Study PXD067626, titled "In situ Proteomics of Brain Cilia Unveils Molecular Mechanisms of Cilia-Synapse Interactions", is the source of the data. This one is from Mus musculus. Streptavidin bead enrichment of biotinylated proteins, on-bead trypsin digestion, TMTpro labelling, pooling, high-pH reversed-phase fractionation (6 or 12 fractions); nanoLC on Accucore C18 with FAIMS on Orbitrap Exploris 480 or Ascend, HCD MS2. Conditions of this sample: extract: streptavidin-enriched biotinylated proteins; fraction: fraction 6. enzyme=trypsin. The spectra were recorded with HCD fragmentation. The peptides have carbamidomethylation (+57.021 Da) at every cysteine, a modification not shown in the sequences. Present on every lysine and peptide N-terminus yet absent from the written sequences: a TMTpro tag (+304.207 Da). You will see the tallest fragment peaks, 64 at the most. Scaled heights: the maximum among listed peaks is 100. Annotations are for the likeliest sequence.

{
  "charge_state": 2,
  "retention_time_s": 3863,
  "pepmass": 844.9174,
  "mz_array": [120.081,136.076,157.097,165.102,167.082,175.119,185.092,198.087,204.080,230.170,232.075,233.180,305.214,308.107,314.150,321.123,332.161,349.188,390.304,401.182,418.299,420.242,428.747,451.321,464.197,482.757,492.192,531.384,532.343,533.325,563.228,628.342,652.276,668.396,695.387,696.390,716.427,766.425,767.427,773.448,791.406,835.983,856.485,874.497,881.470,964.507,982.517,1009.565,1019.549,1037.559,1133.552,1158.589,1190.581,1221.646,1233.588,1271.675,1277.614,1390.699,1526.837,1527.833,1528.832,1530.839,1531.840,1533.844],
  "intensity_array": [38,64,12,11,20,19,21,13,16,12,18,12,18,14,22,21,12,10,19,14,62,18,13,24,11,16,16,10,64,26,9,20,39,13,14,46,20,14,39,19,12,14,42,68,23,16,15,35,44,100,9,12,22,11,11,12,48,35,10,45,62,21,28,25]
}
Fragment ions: 321.123 [y3], 652.276 [y6], 418.299 [b1], 532.343 [b2], 716.427 [b4], 773.448 [b5], 874.497 [b6], 1037.559 [b7], 1221.646 [b9], 856.485 [b6-H2O], 1019.549 [b7-H2O], 390.304 [a1], 1009.565 [a7], 314.150 [PSF-H2O internal], 332.161 [PSF internal], 492.192 [PSFC internal], 563.228 [PSFCA internal], 120.081 [imm. F], 136.076 [imm. Y], 305.214 [intact tag]
Top hit: INPSGTYPSFCAA
Posterior probability: 99%
Modifications: only the fixed ones | Precursor error: +0.1 ppm | Backbone bonds with an ion: 8 of 12 | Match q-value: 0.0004 | Source protein: Methionine--tRNA ligase, mitochondrial (Mars2, Q499X9) | Location: 408-420 | Precursor neutral mass: 1687.820 Da | Cleavage: one end was not made by the enzyme | Residues the ladder does not order: P3-S4, P8-S9, C11-A13